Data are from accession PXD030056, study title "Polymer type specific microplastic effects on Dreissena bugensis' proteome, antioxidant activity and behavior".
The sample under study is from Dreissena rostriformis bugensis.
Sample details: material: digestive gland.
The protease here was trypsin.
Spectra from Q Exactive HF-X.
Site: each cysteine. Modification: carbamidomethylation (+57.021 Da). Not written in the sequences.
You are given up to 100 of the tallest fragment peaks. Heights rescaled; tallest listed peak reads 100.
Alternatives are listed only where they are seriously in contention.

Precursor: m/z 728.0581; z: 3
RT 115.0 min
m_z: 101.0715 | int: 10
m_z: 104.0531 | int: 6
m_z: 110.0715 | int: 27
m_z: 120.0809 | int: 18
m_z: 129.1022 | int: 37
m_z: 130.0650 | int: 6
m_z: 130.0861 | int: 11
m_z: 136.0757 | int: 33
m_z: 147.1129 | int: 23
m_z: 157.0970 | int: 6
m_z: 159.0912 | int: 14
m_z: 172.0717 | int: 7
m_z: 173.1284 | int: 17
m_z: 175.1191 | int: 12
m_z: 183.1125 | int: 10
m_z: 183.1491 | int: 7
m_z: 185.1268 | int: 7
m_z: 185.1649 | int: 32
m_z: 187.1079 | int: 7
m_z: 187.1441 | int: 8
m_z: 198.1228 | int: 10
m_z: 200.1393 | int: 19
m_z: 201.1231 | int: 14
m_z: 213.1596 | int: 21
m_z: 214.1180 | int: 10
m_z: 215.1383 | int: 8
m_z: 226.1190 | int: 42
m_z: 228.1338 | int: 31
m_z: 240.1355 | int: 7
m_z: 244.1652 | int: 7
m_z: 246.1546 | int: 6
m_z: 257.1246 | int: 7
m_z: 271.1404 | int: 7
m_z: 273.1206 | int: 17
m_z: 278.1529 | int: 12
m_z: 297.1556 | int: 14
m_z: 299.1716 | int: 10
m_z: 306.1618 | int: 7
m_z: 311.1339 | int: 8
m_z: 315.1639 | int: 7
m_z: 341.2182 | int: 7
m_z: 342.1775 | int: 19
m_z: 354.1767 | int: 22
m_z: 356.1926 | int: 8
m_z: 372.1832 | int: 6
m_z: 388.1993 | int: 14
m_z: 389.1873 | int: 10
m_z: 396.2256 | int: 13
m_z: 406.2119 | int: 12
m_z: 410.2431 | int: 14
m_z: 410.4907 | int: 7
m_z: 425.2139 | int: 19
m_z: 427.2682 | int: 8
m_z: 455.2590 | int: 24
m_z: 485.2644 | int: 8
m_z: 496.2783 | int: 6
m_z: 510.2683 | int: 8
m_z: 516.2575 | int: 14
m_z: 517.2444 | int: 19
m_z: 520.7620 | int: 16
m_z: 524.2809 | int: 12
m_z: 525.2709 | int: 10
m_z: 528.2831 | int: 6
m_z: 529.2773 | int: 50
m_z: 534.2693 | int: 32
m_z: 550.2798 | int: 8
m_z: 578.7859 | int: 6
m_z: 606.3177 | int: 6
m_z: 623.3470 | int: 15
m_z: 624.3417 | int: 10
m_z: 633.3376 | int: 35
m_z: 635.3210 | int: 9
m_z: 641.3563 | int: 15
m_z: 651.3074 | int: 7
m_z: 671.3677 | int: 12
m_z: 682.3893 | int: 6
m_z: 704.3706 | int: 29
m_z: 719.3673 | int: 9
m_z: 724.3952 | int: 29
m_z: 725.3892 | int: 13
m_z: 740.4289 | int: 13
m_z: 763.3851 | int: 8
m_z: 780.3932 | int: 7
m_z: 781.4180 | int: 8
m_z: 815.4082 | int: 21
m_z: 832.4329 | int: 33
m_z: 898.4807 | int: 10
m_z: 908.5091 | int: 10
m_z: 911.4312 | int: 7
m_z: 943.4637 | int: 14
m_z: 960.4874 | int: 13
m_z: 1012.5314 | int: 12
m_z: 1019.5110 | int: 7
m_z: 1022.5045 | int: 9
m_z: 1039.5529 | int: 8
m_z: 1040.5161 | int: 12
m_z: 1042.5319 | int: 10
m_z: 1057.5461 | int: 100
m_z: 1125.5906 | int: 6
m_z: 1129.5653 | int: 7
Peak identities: 147.1129 is y1, 278.1529 is y2, 406.2119 is y3, 534.2693 is y4, 633.3376 is y5, 704.3706 is y6, 832.4329 is y7, 960.4874 is y8, 1057.5461 is y9, 529.2773 is y9++, 228.1338 is b3, 342.1775 is b4, 455.2590 is b5, 641.3563 is b7, 740.4289 is b8, 1012.5314 is b11, 129.1022 is y1-H2O, 130.0861 is y1-NH3, 388.1993 is y3-H2O, 389.1873 is y3-NH3, 516.2575 is y4-H2O, 517.2444 is y4-NH3, 815.4082 is y7-NH3, 943.4637 is y8-NH3, 1040.5161 is y9-NH3, 520.7620 is y9-NH3++, 524.2809 is b6-H2O, 525.2709 is b6-NH3, 623.3470 is b7-H2O, 624.3417 is b7-NH3, 101.0715 is a2, 200.1393 is a3, 427.2682 is a5, 157.0970 is internal GV, 172.0717 is internal GN, 173.1284 is internal IS-CO, 183.1125 is internal IS-H2O, 187.1079 is internal SV, 198.1228 is internal PQ-CO, 201.1231 is internal IS, 214.1180 is internal VN, 226.1190 is internal PQ, 257.1246 is internal QQ, 271.1404 is internal GVN, 273.1206 is internal TGN, 297.1556 is internal NIS-H2O, 299.1716 is internal QAV, 315.1639 is internal NIS, 354.1767 is internal PQQ, 356.1926 is internal VQQ, 425.2139 is internal PQQA, 104.0531 is imm(M)
Proposed peptide: AGVNISVVTGNLPQQAVQQMK (almost certain, 99%)
Molecular formula: C93H160N28O30S
Residues the ladder does not order: A1-V3, S6-V7, T9-N11